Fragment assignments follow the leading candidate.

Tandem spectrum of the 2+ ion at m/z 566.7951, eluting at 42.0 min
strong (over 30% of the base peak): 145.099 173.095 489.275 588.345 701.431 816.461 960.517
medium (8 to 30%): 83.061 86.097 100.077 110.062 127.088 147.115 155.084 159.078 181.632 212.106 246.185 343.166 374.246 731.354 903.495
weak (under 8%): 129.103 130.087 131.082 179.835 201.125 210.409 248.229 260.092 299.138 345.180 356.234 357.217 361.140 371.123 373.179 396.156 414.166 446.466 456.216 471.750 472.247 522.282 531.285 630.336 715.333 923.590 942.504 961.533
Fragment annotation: 147.115 [y1] | 246.185 [y2] | 374.246 [y3] | 489.275 [y4] | 588.345 [y5] | 701.431 [y6] | 816.461 [y7] | 903.495 [y8] | 960.517 [y9] | 531.285 [y10^2+] | 173.095 [b2] | 129.103 [y1-H2O] | 130.087 [y1-NH3] | 356.234 [y3-H2O] | 357.217 [y3-NH3] | 472.247 [y4-NH3] | 942.504 [y9-H2O] | 522.282 [y10-H2O^2+] | 155.084 [b2-H2O] | 212.106 [b3-H2O] | 299.138 [b4-H2O] | 414.166 [b5-H2O] | 145.099 [a2] | 131.082 [internal-TG-CO] | 159.078 [internal-TG] | 260.092 [internal-GSD] | 343.166 [internal-VDQ] | 361.140 [internal-TGSD] | 373.179 [internal-GSDL] | 86.097 [L/I immonium]
Putative IDs:
  ATGSDLVDQVK (prob. 99%)
Calculated monoisotopic mass: 1131.5772 Da | Mass error: -1.3 ppm | Matched intensity: 79% | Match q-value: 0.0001 | From protein: Light-harvesting complex-like protein OHP2, chloroplastic (OHP2, Q9FEC1) | Measured neutral mass: 1131.576 Da | Cleavage: one end was not made by the enzyme | Residues whose order the peaks leave open: none

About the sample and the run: Origin (species): Arabidopsis thaliana. Immunoprecipitation of tagged DCS proteins, on-bead Lys-C/trypsin digestion, StageTip cleanup; Easy-nLC 1200 with a 35 cm C18 column, 75 min gradient; Orbitrap Eclipse DDA with HCD fragmentation and ion-trap MS2. The sample: genotype: DCS1 overexpression (YFP tag); treatment: immunoprecipitation bait DCS1 (YFP tag). Proteins were digested with trypsin. The method of fragmentation was HCD.